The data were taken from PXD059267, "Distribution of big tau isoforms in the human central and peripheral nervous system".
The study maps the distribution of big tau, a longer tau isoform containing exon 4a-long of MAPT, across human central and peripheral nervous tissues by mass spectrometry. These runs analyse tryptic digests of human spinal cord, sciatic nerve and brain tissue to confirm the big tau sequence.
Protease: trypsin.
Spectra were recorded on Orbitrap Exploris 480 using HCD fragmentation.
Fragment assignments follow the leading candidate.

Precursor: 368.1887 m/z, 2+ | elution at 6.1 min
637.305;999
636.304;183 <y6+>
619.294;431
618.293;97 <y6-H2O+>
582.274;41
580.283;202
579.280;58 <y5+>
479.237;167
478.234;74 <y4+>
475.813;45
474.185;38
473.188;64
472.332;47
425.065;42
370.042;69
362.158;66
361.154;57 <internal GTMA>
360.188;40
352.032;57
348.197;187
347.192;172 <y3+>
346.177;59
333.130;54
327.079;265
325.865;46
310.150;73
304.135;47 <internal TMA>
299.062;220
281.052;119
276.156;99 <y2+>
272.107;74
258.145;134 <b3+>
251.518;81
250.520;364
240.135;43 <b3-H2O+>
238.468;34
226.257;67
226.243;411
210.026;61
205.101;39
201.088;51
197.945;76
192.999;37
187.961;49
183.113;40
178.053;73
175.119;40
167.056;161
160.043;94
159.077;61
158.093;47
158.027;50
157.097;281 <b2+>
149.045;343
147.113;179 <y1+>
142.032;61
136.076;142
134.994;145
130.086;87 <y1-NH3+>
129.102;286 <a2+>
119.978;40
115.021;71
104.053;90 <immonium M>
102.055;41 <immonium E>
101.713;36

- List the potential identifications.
  VGTMAEK
Certainty: 99%

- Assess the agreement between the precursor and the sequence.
  Error in ppm: -0.6 (calculated m/z 368.1889).

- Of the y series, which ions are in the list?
  y1, y2, y3, y4, y5 and y6.